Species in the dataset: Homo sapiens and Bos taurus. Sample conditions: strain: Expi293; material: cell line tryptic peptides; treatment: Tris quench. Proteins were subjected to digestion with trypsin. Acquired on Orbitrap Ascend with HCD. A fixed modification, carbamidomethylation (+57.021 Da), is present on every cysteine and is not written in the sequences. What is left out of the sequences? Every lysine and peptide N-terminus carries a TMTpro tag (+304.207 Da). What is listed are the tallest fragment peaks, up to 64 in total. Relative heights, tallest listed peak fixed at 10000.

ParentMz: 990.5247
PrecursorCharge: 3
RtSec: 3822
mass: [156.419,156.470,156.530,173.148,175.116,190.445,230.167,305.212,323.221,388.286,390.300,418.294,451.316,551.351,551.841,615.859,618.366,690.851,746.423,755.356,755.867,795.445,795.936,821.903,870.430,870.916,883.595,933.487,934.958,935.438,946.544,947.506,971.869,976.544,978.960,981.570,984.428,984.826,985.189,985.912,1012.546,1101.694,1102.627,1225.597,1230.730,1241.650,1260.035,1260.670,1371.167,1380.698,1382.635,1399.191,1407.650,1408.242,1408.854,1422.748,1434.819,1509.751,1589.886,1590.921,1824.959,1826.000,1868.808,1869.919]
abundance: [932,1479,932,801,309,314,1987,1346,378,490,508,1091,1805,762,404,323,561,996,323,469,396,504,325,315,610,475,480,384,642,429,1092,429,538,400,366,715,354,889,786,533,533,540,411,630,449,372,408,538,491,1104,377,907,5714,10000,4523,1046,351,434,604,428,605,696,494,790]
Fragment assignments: 451.316: y1, 305.212: cleaved tag, 1380.698: b9, 418.294: b1, 690.851: b9++, 551.351: y4++, 934.958: b13++, 870.430: b12++, 1589.886: y8, 618.366: b3, 1101.694: y4, 1012.546: y11++, 390.300: a1, 795.445: y8++, 1230.730: y5, 1509.751: b10, 1102.627: b7, 746.423: b4
Best candidate: LAEQAERYDEMVESMKK
Estimated confidence: high, 99%
Mods: only the fixed ones; Formula: C110[13C]21H216N26[15N]6O40S2; Calculated monoisotopic mass: 2968.5820 Da; Mass error: -10.0 ppm; Explained intensity: 22%; Bond coverage: 10 of 16; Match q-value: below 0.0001; Order not shown by the fragments: A2-E3, A5-E6, Y8-D9, M11-V12, S14-K16